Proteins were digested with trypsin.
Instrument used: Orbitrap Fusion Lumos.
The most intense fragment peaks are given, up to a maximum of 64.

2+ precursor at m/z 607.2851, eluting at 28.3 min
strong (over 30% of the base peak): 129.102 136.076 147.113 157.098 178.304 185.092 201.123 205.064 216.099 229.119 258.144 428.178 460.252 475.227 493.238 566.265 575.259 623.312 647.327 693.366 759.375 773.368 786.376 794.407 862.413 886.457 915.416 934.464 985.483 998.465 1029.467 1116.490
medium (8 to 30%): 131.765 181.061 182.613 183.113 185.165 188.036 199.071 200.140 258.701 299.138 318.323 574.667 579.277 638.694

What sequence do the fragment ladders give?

A neutral mass of 1212.556 Da follows from the precursor at m/z 607.2851 with charge 2+.

The y-ion series, read from the C-terminus, with a start of 19.018 (water plus a proton):
y1 147.113: +128.095 = K
y 460.252: +313.139 = residues not identified by this step
y 623.312: +163.060 = Y
y 786.376: +163.064 = Y
y 915.416: +129.040 = E
y 1029.467: +114.051 = N
y 1116.490: +87.023 = S
MH+ minus the last y ion: 97.07 = P

The b ladder begins at 1.007 (a proton) and is read from the N-terminus:
b2 185.092: +184.085 = a gap consistent with P + S
b3 299.138: +114.046 = N
b4 428.178: +129.040 = E

Result: PSNEYY[gap 313.139]K, incomplete where a mass is shown.

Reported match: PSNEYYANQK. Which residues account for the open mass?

313.139 = ANQ (calculated 313.139)
Calculated mass 1212.541 Da; observed 1212.556 Da.

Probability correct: 0.99
Ions assigned: 129.102 is y1-H2O, 136.076 is imm. Y, 147.113 is y1, 157.098 is a2, 185.092 is b2, 258.144 is y2-NH3, 299.138 is b3, 428.178 is b4, 460.252 is y4, 623.312 is y5, 786.376 is y6, 915.416 is y7, 1029.467 is y8, 1116.490 is y9